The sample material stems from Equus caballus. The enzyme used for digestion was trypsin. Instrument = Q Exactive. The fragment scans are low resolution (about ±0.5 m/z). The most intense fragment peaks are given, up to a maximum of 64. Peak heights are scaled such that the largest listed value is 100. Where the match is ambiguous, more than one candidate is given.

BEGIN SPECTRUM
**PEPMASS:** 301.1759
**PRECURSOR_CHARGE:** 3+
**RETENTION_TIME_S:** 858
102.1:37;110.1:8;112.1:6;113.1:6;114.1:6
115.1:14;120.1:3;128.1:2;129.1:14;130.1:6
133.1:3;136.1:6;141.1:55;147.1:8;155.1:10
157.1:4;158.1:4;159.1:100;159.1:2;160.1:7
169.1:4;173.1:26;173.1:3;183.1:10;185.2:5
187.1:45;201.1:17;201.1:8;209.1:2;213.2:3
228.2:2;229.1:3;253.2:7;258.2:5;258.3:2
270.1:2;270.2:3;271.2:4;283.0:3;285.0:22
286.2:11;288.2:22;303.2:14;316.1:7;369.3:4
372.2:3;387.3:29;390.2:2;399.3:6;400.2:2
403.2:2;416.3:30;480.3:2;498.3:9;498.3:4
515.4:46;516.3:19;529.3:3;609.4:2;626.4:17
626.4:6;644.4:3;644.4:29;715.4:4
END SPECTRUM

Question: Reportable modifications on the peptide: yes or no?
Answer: No reportable modification.

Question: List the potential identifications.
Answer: ADAEVLRK - very likely, 90% or KEEQVLR - long shot, 5%

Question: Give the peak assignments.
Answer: 147.1 = y1 +K, 303.2 = y2 +R, 416.3 = y3 +L, 515.4 = y4 +V, 644.4 = y5 +E, 715.4 = y6 +A, 187.1 = b2 +AD, 387.3 = b4 +AE, 129.1 = y1-H2O, 399.3 = y3-NH3, 498.3 = y4-NH3, 626.4 = y5-H2O, 169.1 = b2-H2O, 159.1 = a2, 516.3 = y4 M+1

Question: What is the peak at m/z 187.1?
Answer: m/z 187.1 represents b2, namely the first 2 residues (AD), charge 1+.